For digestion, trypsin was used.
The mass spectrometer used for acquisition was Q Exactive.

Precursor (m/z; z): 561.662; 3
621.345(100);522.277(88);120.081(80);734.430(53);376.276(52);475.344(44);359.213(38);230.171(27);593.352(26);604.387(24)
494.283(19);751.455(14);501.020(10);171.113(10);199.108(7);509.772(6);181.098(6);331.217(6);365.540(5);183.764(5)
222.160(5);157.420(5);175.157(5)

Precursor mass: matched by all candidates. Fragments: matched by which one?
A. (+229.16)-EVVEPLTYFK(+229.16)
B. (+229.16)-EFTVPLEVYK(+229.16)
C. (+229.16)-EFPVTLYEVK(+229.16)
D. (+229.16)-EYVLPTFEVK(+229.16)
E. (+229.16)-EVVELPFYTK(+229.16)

D, sequence (+229.16)-EYVLPTFEVK(+229.16).

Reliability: confident
Explained peaks: b3 621.345 | b2 522.277 | immonium F 120.081 | b4 734.430 | y1 376.276 | y2 475.344 | b1 359.213 | intact tag 230.171 | a3 593.352 | y3 604.387 | a2 494.283 | y4 751.455 | int(PT-28) 171.113 | int(PT) 199.108 | int(PT-18) 181.098 | a1 331.217